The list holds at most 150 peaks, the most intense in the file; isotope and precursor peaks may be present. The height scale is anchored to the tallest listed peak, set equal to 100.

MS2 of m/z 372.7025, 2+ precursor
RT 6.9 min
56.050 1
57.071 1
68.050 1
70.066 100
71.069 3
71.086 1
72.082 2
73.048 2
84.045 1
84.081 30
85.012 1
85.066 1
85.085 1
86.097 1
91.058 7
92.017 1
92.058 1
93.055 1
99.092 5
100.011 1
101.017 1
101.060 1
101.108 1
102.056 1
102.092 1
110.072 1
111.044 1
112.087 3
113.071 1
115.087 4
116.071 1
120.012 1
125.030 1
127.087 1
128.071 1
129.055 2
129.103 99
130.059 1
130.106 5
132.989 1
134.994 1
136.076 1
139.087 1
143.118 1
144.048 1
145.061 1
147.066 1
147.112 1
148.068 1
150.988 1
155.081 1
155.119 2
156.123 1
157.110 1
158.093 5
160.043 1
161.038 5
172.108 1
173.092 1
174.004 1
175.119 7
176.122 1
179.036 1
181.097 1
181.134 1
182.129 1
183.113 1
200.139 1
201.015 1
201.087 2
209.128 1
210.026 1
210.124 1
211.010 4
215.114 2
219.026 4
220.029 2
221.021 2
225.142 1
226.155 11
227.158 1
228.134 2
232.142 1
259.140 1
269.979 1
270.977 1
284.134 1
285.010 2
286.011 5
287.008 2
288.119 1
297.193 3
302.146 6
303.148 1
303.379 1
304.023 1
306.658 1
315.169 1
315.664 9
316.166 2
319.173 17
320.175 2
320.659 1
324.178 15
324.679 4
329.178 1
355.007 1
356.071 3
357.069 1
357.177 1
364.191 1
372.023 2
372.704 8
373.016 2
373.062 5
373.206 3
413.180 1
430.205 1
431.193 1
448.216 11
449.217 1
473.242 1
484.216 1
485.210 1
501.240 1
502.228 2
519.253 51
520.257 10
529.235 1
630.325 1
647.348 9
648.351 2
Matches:
- PKAESGR, 99%
Monoisotopic mass: 743.3926 Da
Mass error: -2.9 ppm
Explained intensity: 62%
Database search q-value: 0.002
Taxon: Homo sapiens
Neutral mass: 743.390 Da
Termini: one end was not made by the enzyme
Annotation:
mz,ion
70.066,imm. P
519.253,y5
84.081,imm. K-NH3
319.173,y3
324.178,y6(2+)
448.216,y4
226.155,b2
520.257,y5 iso1
647.348,y6
315.664,y6-NH3(2+)
372.704,prec(2+)
175.119,y1
302.146,y3-NH3
158.093,y1-NH3
324.679,y6(2+) iso1
297.193,b3
373.206,prec(2+) iso1
71.069,imm. P iso1
112.087,imm. R-NH3
648.351,y6 iso1
201.087,int(AE)
215.114,y2-NH3
316.166,y6-NH3(2+) iso1
502.228,y5-NH3
320.175,y3 iso1
232.142,y2
430.205,y4-H2O
449.217,y4 iso1
173.092,int(AE-CO)
85.085,imm. K-NH3 iso1
501.240,y5-H2O
101.108,imm. K
209.128,b2-NH3
200.139,int(KA)
630.325,y6-NH3
364.191,prec-NH3(2+)
431.193,y4-NH3
227.158,b2 iso1
303.148,y3-NH3 iso1
176.122,y1 iso1
288.119,int(AES)
315.169,y6-H2O(2+)
145.061,int(SG)
84.045,imm. E-H2O
157.110,y1-H2O
102.056,imm. E

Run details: The sample is from Homo sapiens. Sample details: strain: HEK293; material: immunoprecipitated Myc-VASP gel band; genotype: overexpression of Myc-tagged human VASP; treatment: MG-132; dose: 10 µM; time: 1 h; extract: Myc immunoprecipitation. The enzyme used for digestion was trypsin. Fragmentation: HCD; instrument: Q Exactive HF.